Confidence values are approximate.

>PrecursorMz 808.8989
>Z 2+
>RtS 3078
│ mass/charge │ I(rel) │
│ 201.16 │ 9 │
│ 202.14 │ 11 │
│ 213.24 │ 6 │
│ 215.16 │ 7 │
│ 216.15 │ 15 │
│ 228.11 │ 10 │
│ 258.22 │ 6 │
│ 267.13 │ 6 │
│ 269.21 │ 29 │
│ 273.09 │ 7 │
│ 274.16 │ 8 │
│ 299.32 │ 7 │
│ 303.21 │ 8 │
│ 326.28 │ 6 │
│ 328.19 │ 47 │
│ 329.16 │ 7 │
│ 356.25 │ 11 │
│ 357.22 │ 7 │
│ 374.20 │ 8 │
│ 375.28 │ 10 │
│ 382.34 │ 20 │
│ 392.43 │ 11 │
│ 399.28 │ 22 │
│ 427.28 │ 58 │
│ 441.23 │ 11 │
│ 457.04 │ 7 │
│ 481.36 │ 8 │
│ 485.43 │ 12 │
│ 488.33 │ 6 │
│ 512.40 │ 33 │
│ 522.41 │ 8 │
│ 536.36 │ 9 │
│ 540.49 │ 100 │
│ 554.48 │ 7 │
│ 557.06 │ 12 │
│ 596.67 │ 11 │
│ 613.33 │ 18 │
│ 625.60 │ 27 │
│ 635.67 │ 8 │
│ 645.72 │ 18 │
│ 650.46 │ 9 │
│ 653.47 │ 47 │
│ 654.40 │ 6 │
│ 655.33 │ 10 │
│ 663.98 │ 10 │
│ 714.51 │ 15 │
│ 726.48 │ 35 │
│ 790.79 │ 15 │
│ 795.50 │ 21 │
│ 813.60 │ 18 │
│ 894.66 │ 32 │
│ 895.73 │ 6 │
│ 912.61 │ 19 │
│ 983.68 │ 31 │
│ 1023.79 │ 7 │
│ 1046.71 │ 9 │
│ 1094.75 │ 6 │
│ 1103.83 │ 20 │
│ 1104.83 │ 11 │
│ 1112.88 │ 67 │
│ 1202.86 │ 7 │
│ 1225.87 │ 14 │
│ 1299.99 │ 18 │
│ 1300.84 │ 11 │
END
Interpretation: AFHEQLSVAEITNSA
Conf.: secure, 99%
Lower-ranked matches: -
Modifications: none | Monoisotopic mass: 1615.7842 Da | Explained intensity: 36% | Bonds covered: 10 of 14 | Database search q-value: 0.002 | Residues the ladder does not order: A1-H3, N13-A15
Peak assignments:
- 328.19: a3
- 356.25: b3
- 375.28: y4-NH3
- 392.43: y4
- 457.04: b8^2+
- 485.43: b4
- 488.33: y5-NH3
- 557.06: b10^2+
- 613.33: b5
- 663.98: b12^2+
- 726.48: b6
- 795.50: b7-H2O
- 813.60: b7
- 894.66: b8-H2O
- 912.61: b8
- 983.68: b9
- 1094.75: b10-H2O
- 1112.88: b10
- 1225.87: b11

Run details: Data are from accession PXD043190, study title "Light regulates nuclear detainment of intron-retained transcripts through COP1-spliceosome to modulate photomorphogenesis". Sample: Arabidopsis thaliana. Recorded for this sample: genotype: DCS4 overexpression (Flag tag); treatment: immunoprecipitation bait DCS4 (Flag tag). The protease here was trypsin. Measured on Orbitrap Fusion (HCD). Fragment tolerance: 0.5 m/z.